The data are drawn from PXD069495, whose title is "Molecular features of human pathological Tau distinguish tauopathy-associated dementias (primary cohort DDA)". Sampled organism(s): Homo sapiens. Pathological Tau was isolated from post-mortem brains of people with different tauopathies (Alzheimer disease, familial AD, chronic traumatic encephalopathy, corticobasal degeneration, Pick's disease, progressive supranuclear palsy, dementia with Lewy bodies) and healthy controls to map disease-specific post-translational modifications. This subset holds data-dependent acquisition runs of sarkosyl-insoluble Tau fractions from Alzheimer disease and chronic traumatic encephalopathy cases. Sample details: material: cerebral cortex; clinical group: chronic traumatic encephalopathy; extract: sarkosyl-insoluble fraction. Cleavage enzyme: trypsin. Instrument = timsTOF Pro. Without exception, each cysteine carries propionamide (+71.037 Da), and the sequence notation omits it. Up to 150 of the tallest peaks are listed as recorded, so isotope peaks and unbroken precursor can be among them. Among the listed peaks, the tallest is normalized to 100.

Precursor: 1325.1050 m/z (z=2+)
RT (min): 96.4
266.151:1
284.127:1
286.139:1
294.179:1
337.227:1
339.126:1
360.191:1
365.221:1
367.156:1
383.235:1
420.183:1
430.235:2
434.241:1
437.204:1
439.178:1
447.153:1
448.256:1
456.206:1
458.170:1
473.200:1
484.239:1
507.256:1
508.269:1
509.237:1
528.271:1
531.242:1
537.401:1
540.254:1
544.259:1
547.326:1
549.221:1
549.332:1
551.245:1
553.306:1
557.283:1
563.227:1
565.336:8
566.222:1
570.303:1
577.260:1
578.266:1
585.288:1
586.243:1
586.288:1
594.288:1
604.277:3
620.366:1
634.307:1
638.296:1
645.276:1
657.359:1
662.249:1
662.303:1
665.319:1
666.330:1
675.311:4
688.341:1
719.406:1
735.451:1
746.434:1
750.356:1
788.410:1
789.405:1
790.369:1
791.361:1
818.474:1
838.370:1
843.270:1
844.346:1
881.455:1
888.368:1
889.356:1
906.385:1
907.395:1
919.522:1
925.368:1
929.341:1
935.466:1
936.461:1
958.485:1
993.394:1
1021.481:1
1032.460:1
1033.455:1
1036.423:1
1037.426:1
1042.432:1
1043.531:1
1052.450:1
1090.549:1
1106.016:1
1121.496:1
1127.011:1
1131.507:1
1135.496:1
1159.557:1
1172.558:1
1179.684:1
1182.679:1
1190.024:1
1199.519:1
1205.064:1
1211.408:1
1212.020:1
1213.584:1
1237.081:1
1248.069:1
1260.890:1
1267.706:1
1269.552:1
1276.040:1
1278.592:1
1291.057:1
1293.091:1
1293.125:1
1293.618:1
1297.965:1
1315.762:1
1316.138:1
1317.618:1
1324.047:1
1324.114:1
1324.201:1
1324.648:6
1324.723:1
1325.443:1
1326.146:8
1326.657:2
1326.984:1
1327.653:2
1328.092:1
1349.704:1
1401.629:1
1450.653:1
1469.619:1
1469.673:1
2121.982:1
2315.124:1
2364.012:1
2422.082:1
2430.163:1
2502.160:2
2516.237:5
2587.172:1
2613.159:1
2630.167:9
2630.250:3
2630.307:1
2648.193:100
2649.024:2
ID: QVM[Oxidation]CLQDFFGDDDIFIACGPEK (confidence 60%)
Peak labels: {"604.277": "y5", "634.307": "a5", "645.276": "b5-NH3", "662.303": "b5", "675.311": "y6", "935.466": "y8", "1052.450": "b8", "1199.519": "b9", "1278.592": "y11", "1293.091": "prec-CH4SO++", "1450.653": "y13"}
Apparently also in the isolation window: GVEIEGPLSTETNWDIAHM[Oxidation]ISGFE, 2+, precursor 1324.61. Ions: b3 286.139, y4 439.178, b6 585.288, y8 907.395, b12 1213.584